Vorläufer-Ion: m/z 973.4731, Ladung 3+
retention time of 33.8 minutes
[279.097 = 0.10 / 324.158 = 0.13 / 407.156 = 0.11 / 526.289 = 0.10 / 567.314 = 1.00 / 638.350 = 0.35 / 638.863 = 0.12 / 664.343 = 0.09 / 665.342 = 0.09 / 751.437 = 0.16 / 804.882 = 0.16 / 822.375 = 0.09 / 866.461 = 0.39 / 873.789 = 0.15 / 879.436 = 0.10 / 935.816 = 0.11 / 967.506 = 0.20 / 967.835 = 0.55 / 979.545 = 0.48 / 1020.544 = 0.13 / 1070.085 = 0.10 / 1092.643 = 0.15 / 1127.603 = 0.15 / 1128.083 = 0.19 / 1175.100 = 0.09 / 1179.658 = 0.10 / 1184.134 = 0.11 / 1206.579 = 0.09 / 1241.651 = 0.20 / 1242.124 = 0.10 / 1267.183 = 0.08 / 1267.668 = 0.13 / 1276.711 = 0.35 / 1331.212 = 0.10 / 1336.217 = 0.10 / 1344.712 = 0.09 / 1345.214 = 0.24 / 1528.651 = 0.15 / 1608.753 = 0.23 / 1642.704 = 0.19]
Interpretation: AGYDYDDNPFKLENPSILDIAPPEPK
Probability: 90%
Precursor error: -1.6 ppm
Bond coverage: 10 of 25
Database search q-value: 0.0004
Termini: one end was not made by the enzyme
Residues the ladder does not order: A1-D4, D6-E13, S16-I17, P22-K26
Explained peaks: 279.097: internal YD; 324.158: internal PPE; 407.156: b4; 526.289: internal PSILD; 567.314: y5; 638.350: y6; 638.863: y12++; 751.437: y7; 866.461: y8; 979.545: y9; 1175.100: y21++; 1179.658: y11; 1276.711: y12; 1528.651: b13; 1642.704: b14

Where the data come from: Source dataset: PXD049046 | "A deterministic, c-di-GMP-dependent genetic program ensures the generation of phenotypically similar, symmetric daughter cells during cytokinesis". The biological source of the sample is Myxococcus xanthus. Sample conditions: material: cells; treatment: biotin 100 µM and cephalexin 35 µg/ml; time: 4 h; medium: 1% CTT liquid medium; extract: streptavidin enrichment of biotinylated proteins, on-bead tryptic digest. Enzyme used for proteolysis: trypsin. Acquired on Orbitrap Exploris 480 with HCD.